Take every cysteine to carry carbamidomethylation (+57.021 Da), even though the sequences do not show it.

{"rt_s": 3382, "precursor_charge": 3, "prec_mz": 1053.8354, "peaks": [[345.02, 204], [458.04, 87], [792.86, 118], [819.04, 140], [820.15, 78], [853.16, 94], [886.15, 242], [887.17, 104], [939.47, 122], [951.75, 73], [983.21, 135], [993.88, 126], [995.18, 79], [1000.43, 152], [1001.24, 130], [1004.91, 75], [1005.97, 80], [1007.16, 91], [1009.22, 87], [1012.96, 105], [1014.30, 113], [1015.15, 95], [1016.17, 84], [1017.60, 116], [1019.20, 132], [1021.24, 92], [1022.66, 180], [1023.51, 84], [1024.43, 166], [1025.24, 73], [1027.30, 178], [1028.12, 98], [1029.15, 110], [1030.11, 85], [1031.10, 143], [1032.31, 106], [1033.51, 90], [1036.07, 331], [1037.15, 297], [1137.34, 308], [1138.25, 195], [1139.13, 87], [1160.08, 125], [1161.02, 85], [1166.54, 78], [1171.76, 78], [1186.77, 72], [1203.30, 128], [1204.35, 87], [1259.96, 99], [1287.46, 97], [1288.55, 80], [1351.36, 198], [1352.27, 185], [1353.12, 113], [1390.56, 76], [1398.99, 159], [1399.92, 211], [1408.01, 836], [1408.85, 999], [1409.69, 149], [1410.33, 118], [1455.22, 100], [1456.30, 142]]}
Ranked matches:
#1 VVEQMEAVGTESGSTAKPVVIEDCGQLPDN (90%)
Mods: only the fixed ones; Molecular formula: C131H215N35O51S2; Theoretical neutral mass: 3158.4748 Da; Precursor mass error: +3.0 ppm; Cleavages seen: 6 of 29; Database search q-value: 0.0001; Observed mass: 3158.484 Da; Stretches of unproven order: V1-V8, G9-E11, S12-K17, P18-V20, I21-Q26, P28-N30
Interpreted peaks:
m/z 345.02: y3
m/z 458.04: y4
m/z 853.16: b17(2+)
m/z 993.88: y19(2+)
m/z 1000.43: b20(2+)
m/z 1137.34: y22(2+)
m/z 1287.46: y25(2+) or b25(2+)
m/z 1408.01: b27(2+)

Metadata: Proteolysis: trypsin. The peptide ions were fragmented by CID. Low-resolution MS/MS; allow 0.5 m/z on fragment masses.